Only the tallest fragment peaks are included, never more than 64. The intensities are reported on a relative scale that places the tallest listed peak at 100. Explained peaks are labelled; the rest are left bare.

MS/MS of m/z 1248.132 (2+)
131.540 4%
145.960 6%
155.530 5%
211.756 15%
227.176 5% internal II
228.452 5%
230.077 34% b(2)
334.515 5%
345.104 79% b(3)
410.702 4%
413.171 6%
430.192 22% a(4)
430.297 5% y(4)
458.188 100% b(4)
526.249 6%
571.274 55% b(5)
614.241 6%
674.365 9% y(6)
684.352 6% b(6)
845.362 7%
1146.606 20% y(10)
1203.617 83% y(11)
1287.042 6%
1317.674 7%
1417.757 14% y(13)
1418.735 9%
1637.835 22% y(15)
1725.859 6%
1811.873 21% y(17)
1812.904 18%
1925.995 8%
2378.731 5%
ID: NDDIIISSGYTIGPFEVEDALVK - confident
Formula: C112H175N25O39
Monoisotopic mass: 2494.2479 Da
Share of listed intensity explained: 79%
Cleavages seen: 11 of 22
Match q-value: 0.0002
Species: Bacillus subtilis
Precursor neutral mass: 2494.249 Da
Order not shown by the fragments: N1-D2, G9-Y10, T11-I12, P14-V17, E18-D19, A20-K23

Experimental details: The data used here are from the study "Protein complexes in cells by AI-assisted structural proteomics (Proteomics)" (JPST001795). The analysed material came from Bacillus subtilis subsp. subtilis str. 168. Proteolysis: trypsin. For these measurements the instrument was Q Exactive.